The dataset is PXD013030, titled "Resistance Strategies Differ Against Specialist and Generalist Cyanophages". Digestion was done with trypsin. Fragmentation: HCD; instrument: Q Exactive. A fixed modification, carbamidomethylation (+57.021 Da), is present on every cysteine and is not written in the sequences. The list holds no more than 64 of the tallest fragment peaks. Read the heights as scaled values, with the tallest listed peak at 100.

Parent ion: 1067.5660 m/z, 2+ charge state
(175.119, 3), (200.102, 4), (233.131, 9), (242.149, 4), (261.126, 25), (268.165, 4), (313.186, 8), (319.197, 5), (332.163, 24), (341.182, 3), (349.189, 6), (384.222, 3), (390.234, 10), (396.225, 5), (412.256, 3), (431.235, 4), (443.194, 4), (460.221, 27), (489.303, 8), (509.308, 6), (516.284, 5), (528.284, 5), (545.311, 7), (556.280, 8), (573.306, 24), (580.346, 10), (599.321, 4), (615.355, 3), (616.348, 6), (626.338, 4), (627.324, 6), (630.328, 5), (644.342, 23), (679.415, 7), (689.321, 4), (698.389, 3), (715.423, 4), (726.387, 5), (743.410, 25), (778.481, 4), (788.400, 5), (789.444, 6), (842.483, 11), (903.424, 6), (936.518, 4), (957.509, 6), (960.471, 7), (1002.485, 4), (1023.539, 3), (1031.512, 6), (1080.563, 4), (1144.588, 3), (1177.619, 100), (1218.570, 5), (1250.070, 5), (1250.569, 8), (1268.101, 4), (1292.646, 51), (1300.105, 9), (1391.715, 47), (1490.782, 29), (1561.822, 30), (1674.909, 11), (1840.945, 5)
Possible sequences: {"M[+15.9949]LAQLAVVDPGSFSNVVATAK": "99%"}
Precursor mass error: +1.6 ppm
Ions assigned: 200.10 (int(AQ)), 233.13 (a2), 242.15 (int(QL)), 261.13 (b2), 268.17 (b3-CH4SO), 313.19 (int(LAQ)), 319.20 (y3), 332.16 (b3), 384.22 (int(AQLA)), 390.23 (y4), 396.23 (b4-CH4SO), 412.26 (int(QLAV)), 443.19 (b4-NH3), 460.22 (b4), 489.30 (y5), 509.31 (b5-CH4SO), 545.31 (a5), 556.28 (b5-NH3), 573.31 (b5), 580.35 (b6-CH4SO), 616.35 (a6), 626.34 (b6-H2O), 644.34 (b6), 679.42 (b7-CH4SO), 726.39 (b7-NH3), 743.41 (b7), 778.48 (b8-CH4SO), 789.44 (y8), 842.48 (b8), 936.52 (y9), 957.51 (b9), 1023.54 (y10), 1080.56 (y11), 1177.62 (y12), 1292.65 (y13), 1391.72 (y14), 1490.78 (y15), 1561.82 (y16), 1674.91 (y17)